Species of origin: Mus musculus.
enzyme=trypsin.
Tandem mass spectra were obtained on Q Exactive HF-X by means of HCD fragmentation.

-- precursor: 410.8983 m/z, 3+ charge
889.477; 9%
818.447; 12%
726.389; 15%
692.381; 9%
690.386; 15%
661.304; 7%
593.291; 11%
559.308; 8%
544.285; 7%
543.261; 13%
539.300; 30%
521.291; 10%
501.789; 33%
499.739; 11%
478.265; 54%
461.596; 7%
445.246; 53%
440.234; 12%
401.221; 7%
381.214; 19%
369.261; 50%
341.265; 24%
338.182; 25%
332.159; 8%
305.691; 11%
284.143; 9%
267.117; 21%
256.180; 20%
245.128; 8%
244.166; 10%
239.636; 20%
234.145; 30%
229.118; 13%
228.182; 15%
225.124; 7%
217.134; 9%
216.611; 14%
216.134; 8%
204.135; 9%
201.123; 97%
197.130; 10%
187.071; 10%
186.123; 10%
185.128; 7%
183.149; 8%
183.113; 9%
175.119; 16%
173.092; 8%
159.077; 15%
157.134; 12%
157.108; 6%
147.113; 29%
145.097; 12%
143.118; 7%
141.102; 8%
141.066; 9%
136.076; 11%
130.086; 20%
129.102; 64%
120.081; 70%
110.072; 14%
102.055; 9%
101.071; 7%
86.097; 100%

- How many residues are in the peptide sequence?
  Its length is 12 residues.

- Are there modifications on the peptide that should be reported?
  No, nothing to report.

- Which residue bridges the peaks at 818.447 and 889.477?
  The gap amounts to 71.030; the matching residue is alanine (A) at residue mass 71.037.

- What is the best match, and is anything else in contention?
  DLIAQARTGTGK
P(correct): 99%

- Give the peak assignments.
  - 86.097: imm. L/I
- 101.071: imm. Q
- 129.102: y1-H2O
- 130.086: y1-NH3
- 147.113: y1
- 173.092: y4-NH3(2+)
- 186.123: y2-H2O
- 201.123: a2
- 204.135: y2
- 229.118: b2
- 445.246: y9(2+)
- 501.789: y10(2+)
- 690.386: y7
- 818.447: y8
- 889.477: y9

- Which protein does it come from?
  ATP-dependent RNA helicase DDX50 (Ddx50, Q99MJ9), residues 173 to 184 (not unique: other genes encoding it, 1).